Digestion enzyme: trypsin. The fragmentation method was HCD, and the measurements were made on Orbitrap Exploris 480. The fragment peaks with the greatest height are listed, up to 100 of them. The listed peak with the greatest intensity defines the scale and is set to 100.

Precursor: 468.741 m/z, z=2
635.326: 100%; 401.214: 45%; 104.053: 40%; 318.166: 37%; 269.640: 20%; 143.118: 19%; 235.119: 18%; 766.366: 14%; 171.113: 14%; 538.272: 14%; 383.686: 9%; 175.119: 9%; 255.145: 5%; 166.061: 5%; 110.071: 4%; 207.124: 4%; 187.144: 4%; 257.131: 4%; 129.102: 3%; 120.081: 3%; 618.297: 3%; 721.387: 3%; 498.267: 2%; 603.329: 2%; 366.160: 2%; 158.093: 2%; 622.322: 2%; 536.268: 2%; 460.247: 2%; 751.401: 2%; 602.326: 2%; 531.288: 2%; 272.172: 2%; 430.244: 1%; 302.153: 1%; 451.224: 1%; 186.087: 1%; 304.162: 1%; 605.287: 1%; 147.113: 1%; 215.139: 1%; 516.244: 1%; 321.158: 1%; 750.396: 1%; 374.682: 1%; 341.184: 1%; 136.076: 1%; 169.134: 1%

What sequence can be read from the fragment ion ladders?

Given a precursor m/z of 468.741 and a charge of 2+, the neutral mass equals 935.467 Da.

Reading the y ions from the C-terminus, with water plus a proton (19.018) as the start:
y1 175.119: +156.101 = R
y2 304.162: +129.043 = E
y3 401.214: +97.052 = P
y4 538.272: +137.058 = H
y5 635.326: +97.054 = P
y6 766.366: +131.040 = M
Intact peptide (MH+) less the final y ion: 170.11 = a gap that fits A + V, or G + L/I (order open)

b series, N-terminal end first, starting from the mass of a proton (1.007):
b2 171.113: +170.106 = a gap that fits A + V, or G + L/I (order open)
b3 302.153: +131.040 = M
b5 536.268: +234.115 = a gap that fits A + Y, or F + S, or H + P (order open)
MH+ minus water minus the last b ion: 382.20 = a stretch that the mass alone does not identify

That gives [170.106 Da]MPHPER; these steps do not settle the rest.

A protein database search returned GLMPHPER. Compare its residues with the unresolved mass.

170.106 = GL (calculated 170.106)
Its calculated mass is 935.465 Da, and the precursor gives 935.467.

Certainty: confident
Peak identities:
mz,ion
635.326,y5
401.214,y3
104.053,imm. M
318.166,y5²⁺
269.640,y4²⁺
143.118,a2
235.119,internal PH
766.366,y6
171.113,b2
538.272,y4
383.686,y6²⁺
175.119,y1
110.071,imm. H
207.124,internal PH-CO
618.297,y5-NH3
366.160,internal MPH
158.093,y1-NH3
536.268,b5
302.153,b3
304.162,y2
374.682,y6-H2O²⁺